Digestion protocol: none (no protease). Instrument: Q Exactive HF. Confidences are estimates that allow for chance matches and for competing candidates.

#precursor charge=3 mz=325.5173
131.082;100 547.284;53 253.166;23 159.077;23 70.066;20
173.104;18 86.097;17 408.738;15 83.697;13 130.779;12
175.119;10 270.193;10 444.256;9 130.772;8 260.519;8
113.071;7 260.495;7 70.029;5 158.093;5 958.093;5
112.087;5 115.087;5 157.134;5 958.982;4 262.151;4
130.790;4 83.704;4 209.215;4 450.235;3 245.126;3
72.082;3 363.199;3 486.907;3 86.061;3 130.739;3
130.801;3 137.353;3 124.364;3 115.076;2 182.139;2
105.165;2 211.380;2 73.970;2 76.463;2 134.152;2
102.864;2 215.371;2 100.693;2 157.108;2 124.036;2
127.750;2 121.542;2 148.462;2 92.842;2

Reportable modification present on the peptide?
No modifications to list.

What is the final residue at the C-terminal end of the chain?
Arginine, symbol R.

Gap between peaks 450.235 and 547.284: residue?
The spacing of 97.049 matches proline (P), whose residue mass is 97.053.

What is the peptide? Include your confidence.
SALRPSTSR
Certainty: near certain, 99%
Runners-up: none close

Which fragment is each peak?
70.07 (immonium P), 86.10 (immonium L/I), 112.09 (immonium R-NH3), 131.08 (a2+), 157.11 (y1-H2O+), 158.09 (y1-NH3+), 159.08 (b2+), 175.12 (y1+), 245.13 (y2-NH3+), 262.15 (y2+), 270.19 (LR internal), 363.20 (y3+), 408.74 (y7++), 444.26 (y8++), 450.24 (y4+), 547.28 (y5+)